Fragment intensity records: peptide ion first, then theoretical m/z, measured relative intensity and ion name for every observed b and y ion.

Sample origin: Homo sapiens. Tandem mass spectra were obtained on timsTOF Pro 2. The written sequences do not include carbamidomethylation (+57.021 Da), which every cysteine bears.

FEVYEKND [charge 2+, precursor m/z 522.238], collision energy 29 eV
277.118=100[b2] 376.183=42[y3] 376.187=67[b3] 505.225=43[y4] 668.289=38[y5] 668.293=65[b5]
767.357=78[y6] 896.400=48[y7]

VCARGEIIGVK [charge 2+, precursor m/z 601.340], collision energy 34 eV
246.181=30[y2] 260.106=8[b2] 303.203=55[y3] 416.287=21[y4] 487.245=14[b4] 529.371=8[y5]
544.266=6[b5] 658.413=10[y6] 673.309=39[b6] 715.435=20[y7] 786.393=54[b7] 871.536=8[y8]
899.477=67[b8] 942.573=7[y9] 956.498=100[b9] 1055.567=53[b10] 1102.604=15[y10]

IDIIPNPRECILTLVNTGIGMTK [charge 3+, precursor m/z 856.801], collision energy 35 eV
248.160=41[y2] 342.202=100[b3] 436.222=22[y4] 455.286=22[b4] 552.339=47[b5] 661.350=41[b11²⁺]
666.382=55[b6] 707.376=32[y7] 768.416=21[b13²⁺] 874.492=35[b15²⁺] 920.487=49[y9] 931.514=27[b16²⁺]
952.011=11[y17²⁺] 1048.579=19[b9] 1057.558=44[y19²⁺] 1067.090=41[b19²⁺] 1114.100=25[y20²⁺] 1170.643=45[y21²⁺]
1208.609=29[b10] 1228.156=35[y22²⁺] 1520.818=13[y14]

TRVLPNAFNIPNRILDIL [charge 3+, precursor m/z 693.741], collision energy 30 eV
245.186=64[y2] 357.224=53[b3] 376.724=71[b7²⁺] 470.309=67[b4] 563.822=100[b10²⁺] 612.348=74[b11²⁺]
918.018=71[b16²⁺] 953.578=49[y8] 1013.553=63[b9] 1066.662=85[y9] 1180.705=79[y10]

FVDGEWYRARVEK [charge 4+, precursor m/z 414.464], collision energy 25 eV
461.267=51[y7²⁺] 531.325=47[y4] 554.307=16[y8²⁺] 618.828=62[y9²⁺] 640.812=69[b10²⁺] 647.339=100[y10²⁺]
704.852=60[y11²⁺]

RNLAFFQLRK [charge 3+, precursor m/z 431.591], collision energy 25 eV
303.214=40[y2] 384.235=74[b3] 416.298=100[y3] 439.238=45[b7²⁺] 455.269=86[y7²⁺] 455.272=56[b4]
544.357=52[y4] 602.341=58[b5] 691.425=53[y5] 749.409=51[b6] 838.493=73[y6] 877.468=20[b7]
909.531=6[y7]

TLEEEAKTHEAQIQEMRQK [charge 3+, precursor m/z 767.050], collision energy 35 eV
215.139=56[b2] 344.182=27[b3] 562.313=30[y4] 584.778=49[b10²⁺] 602.267=36[b5] 620.296=40[b11²⁺]
673.304=37[b6] 684.326=100[b12²⁺] 691.356=66[y5] 749.875=54[y12²⁺] 804.897=35[b14²⁺] 813.923=42[y13²⁺]
819.414=37[y6] 849.441=70[y14²⁺] 913.963=30[y15²⁺] 932.498=14[y7] 978.484=42[y16²⁺] 1039.505=25[b9]
1043.005=63[y17²⁺] 1077.018=51[b18²⁺] 1131.594=23[y9] 1260.636=27[y10] 1367.644=40[b12]

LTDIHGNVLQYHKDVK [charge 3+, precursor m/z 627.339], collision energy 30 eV
246.181=33[y2] 330.166=31[b3] 395.216=53[y6²⁺] 425.725=18[b8²⁺] 489.303=28[y4] 580.309=24[b5]
622.343=38[y10²⁺] 626.362=34[y5] 627.828=28[b11²⁺] 650.854=74[y11²⁺] 719.383=40[y12²⁺] 751.373=39[b7]
789.425=25[y6] 817.918=100[b14²⁺] 833.439=50[y14²⁺] 850.442=36[b8] 867.452=49[b15²⁺] 883.963=34[y15²⁺]
917.484=30[y7] 1030.568=34[y8] 1254.648=18[b11]

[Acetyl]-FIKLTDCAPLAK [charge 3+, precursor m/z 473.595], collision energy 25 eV
218.150=9[y2] 331.234=6[y3] 428.287=13[y4] 496.250=100[b8²⁺] 544.776=12[b9²⁺] 601.318=19[b10²⁺]
615.350=5[y11²⁺] 636.836=62[b11²⁺] 1088.545=3[b9] 1201.629=8[b10]

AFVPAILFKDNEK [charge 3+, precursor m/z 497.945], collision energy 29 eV
503.782=81[y8²⁺] 505.225=31[y4] 587.827=60[y10²⁺] 633.320=63[y5] 637.361=58[y11²⁺] 780.389=100[y6]
893.473=26[y7] 1006.557=63[y8]

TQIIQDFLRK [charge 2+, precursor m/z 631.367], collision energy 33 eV
343.198=70[b3] 456.282=50[b4] 563.366=75[y4] 678.393=77[y5] 699.367=76[b6] 806.452=60[y6]
919.536=48[y7] 1032.620=64[y8] 1115.621=100[b9] 1160.679=61[y9]

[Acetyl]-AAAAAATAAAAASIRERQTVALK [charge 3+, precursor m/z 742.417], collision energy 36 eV
256.129=48[b3] 260.197=2[y2] 327.166=57[b4] 398.203=32[b5] 469.241=33[b6] 570.288=13[b7]
641.325=6[b8] 659.409=5[y6] 686.407=14[y12²⁺] 712.362=6[b9] 721.926=11[y13²⁺] 757.444=14[y14²⁺]
783.400=7[b10] 792.963=27[y15²⁺] 815.510=7[y7] 828.481=46[y16²⁺] 879.005=43[y17²⁺] 914.524=100[y18²⁺]
925.474=2[b12] 944.552=8[y8] 950.042=97[y19²⁺] 983.527=7[b21²⁺] 985.561=82[y20²⁺] 1021.079=14[y21²⁺]
1040.069=10[b22²⁺] 1056.598=3[y22²⁺]

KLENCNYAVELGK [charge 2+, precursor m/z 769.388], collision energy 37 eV
371.229=75[b3] 446.261=53[y4] 485.272=97[b4] 545.329=91[y5] 779.430=49[y7] 922.409=56[b7]
993.446=62[b8] 1053.503=38[y9] 1092.514=30[b9] 1167.546=61[y10] 1221.557=56[b10] 1296.589=100[y11]
1334.641=39[b11] 1409.673=21[y12]